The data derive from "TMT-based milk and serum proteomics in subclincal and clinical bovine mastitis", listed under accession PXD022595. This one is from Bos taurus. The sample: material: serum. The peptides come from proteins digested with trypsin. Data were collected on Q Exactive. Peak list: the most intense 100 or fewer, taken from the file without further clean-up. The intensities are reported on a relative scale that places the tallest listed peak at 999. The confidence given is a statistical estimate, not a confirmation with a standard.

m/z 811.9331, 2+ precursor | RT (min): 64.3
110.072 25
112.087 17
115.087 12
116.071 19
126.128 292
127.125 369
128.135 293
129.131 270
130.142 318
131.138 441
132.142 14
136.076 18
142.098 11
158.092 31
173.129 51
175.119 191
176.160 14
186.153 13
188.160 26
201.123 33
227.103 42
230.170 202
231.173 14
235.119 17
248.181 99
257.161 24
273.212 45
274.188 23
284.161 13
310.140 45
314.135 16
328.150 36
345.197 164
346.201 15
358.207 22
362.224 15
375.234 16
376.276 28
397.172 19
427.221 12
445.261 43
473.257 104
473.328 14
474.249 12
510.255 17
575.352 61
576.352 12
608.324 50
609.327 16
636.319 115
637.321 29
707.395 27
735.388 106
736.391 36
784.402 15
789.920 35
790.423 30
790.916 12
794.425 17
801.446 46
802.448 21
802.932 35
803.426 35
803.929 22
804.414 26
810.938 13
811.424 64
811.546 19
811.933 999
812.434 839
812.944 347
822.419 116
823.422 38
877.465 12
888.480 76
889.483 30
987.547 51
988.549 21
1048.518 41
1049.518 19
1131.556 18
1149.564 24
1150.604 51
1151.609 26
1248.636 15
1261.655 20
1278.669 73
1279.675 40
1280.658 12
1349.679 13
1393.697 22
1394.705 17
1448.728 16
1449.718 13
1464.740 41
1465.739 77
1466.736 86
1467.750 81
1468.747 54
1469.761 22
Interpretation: (tmt)-DQYVSPETVTVR
Conf.: confident
Close rivals: none
Modifications: a TMT 6/10/11-plex tag on the N-terminus | Calculated mass: 1621.8514 Da | Matched intensity: 82% | Cleavages seen: 10 of 11 | Protein match: Sushi domain-containing protein (G3N0S9) | Residues: 100-111 | Taxon: Bos taurus | Neutral mass: 1621.852 Da
Marked peaks: imm R-NH3 at 112.087, tag reporter at 126.128, tag reporter at 127.125, tag reporter at 128.135, tag reporter at 129.131, tag reporter at 130.142, tag reporter at 131.138, tag reporter iso1 at 132.142, imm Y at 136.076, y1-NH3 at 158.092, int. TV-CO at 173.129, y1 at 175.119, int. TV at 201.123, int. PE at 227.103, tag ion at 230.170, tag ion iso1 at 231.173, y2-NH3 at 257.161, y2 at 274.188, int. VSP at 284.161, int. PET-H2O at 310.140, int. SPE at 314.135, int. PET at 328.150, b1 at 345.197, b1 iso1 at 346.201, y3-NH3 at 358.207, y3 at 375.234, int. PETV at 427.221, a2 at 445.261, b2 at 473.257, y5 at 575.352, y5 iso1 at 576.352, a3 at 608.324, a3 iso1 at 609.327, b3 at 636.319, b3 iso1 at 637.321, a4 at 707.395, b4 at 735.388, b4 iso1 at 736.391, a5 at 794.425, y7 at 801.446, y7 iso1 at 802.448, precursor-H2O^2+ at 802.932, precursor-H2O^2+ iso1 at 803.426, precursor-H2O^2+ iso2 at 803.929, b5-H2O at 804.414, precursor^2+ at 811.933, precursor^2+ iso1 at 812.434, b5 at 822.419, b5 iso1 at 823.422, y8 at 888.480, y8 iso1 at 889.483, y9 at 987.547, y9 iso1 at 988.549, b7 at 1048.518, b7 iso1 at 1049.518, b8-H2O at 1131.556, b8 at 1149.564, y10 at 1150.604, y10 iso1 at 1151.609, b9 at 1248.636, y11 at 1278.669, y11 iso1 at 1279.675, b10 at 1349.679